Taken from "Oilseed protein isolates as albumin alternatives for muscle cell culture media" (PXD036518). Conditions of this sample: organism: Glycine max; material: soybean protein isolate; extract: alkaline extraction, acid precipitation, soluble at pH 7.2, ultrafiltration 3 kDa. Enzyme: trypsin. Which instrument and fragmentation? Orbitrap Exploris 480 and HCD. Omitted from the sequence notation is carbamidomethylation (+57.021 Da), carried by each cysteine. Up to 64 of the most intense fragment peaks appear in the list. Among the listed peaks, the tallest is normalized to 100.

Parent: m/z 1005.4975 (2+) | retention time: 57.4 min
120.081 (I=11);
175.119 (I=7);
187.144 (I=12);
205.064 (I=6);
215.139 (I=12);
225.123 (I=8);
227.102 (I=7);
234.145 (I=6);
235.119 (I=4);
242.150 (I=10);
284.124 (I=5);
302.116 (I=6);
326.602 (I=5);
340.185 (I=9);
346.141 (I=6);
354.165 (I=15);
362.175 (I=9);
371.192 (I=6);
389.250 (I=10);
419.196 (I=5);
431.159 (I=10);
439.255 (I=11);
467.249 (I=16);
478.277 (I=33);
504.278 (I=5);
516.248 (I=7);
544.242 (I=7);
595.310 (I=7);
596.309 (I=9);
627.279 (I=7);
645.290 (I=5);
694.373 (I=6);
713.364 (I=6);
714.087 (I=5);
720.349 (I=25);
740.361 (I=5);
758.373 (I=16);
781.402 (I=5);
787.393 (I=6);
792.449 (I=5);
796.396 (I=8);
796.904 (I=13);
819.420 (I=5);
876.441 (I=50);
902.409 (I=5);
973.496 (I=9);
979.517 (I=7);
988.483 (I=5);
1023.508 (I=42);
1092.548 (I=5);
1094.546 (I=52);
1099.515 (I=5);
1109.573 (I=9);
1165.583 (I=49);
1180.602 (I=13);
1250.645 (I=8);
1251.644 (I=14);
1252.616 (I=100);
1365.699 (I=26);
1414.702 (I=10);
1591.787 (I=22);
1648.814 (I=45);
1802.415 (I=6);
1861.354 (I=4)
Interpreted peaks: 1252.616 [y12]; 1094.546 [y10]; 876.441 [y8]; 1165.583 [y11]; 1648.814 [y16]; 1023.508 [y9]; 1365.699 [y13]; 720.349 [y6]; 1591.787 [y15]; 758.373 [b7]; 796.904 [y15(2+) isotope]; 215.139 [b2]; 187.144 [a2]; 120.081 [imm(F)]; 389.250 [y3]; 431.159 [int M(+15.99)GPE]; 340.185 [int PEL]; 973.496 [prec-CH4SO(2+)]; 362.175 [b3]; 796.396 [y15(2+)]; 227.102 [int PE]; 516.248 [b5]; 627.279 [b6-H2O]; 175.119 [y1]; 205.064 [int M(+15.99)G]; 694.373 [b7-CH4SO]; 787.393 [y15-H2O(2+)]; 302.116 [int M(+15.99)GP]; 740.361 [b7-H2O]; 781.402 [b8-CH4SO]; 419.196 [b4]; 284.124 [int GPE]; 504.278 [y4]; 645.290 [b6]; 819.420 [y7]
Sequence: TLM(+15.99)GPELSAAFGVSEDTLR
Probability correct: 0.99
Chemical formula: C86H140N22O31S; Error: +1.4 ppm; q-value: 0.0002; Residues whose order the peaks leave open: T1-L2, S14-E15, T17-L18